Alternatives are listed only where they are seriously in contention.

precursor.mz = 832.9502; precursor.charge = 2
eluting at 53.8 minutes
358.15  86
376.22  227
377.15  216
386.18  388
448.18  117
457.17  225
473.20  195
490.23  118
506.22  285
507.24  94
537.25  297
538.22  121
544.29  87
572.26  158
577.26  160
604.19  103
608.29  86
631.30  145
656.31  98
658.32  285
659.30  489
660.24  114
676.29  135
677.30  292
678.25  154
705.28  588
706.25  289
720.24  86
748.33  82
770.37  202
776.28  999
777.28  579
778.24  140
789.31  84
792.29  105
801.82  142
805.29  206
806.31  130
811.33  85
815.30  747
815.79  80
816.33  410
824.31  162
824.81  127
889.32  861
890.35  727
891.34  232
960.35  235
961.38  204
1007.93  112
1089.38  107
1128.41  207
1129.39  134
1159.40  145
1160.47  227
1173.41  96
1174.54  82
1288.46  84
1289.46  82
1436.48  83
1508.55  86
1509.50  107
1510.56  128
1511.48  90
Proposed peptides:
#1 [TMT6plex]-FEAQAPPSAPPAPR	0.99
Error: -1.6 ppm | Bond coverage: 8 of 13 | From protein: Junctional sarcoplasmic reticulum protein 1 (JSRP1, Q96MG2) | Species: Homo sapiens | Measured neutral mass: 1663.886 Da | Order not shown by the fragments: P7-S8, P10-R14
Assignments:
  776.28 b(5)+
  889.32 y(9)+
  705.28 b(4)+
  777.28 b(5)+ isotope
  537.25 y(5)+
  677.30 a(4)+ or y(7)-H2O+
  706.25 b(4)+ isotope
  506.22 b(2)+
  960.35 y(10)+
  377.15 b(1)+
  1128.41 b(9)+
  577.26 b(3)+
  1159.40 y(12)+
  1129.39 b(9)+ isotope
  538.22 y(5)+ isotope
  792.29 y(8)+
  507.24 b(2)+ isotope
  608.29 y(6)+
  1288.46 y(13)+
  1289.46 y(13)+ isotope
  748.33 a(5)+

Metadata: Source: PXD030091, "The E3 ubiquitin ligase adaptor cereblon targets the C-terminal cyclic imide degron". The study covers Homo sapiens and Bos taurus. Conditions of this sample: strain: MM.1S; material: cells. Digestion: trypsin. Acquired on Orbitrap Fusion Lumos with CID. Fragment tolerance: 0.5 m/z.